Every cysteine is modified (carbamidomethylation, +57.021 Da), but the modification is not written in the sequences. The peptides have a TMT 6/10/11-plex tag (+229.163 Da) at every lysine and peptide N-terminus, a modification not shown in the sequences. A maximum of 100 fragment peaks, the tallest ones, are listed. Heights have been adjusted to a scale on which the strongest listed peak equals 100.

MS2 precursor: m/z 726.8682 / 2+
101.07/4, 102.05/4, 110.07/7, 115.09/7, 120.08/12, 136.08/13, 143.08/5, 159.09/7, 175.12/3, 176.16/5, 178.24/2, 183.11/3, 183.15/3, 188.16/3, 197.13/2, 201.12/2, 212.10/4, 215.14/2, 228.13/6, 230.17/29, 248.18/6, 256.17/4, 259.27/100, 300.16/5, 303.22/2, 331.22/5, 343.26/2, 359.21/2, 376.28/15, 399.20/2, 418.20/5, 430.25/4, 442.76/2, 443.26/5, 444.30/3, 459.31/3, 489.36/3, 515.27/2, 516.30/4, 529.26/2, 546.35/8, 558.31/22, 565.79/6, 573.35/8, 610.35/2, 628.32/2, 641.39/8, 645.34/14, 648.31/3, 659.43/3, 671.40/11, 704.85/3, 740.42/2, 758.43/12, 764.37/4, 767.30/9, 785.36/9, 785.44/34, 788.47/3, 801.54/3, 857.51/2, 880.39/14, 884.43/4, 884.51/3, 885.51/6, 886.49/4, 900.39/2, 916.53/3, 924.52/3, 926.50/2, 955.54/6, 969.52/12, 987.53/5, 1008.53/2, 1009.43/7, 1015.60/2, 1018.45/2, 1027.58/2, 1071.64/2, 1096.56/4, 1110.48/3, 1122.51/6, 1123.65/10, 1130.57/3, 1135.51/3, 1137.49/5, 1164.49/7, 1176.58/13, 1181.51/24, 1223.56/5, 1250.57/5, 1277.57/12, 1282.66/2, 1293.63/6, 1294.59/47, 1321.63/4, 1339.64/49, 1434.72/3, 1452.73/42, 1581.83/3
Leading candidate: no peptide assigned

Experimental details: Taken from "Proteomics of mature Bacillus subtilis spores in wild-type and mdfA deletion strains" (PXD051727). Source organism: Bacillus subtilis PY79. Recorded for this sample: strain: PY79; material: mature spores; extract: high pH reversed-phase peptide fraction; fraction: 4. Enzyme used for proteolysis: trypsin. Tandem mass spectra were obtained on Orbitrap Fusion.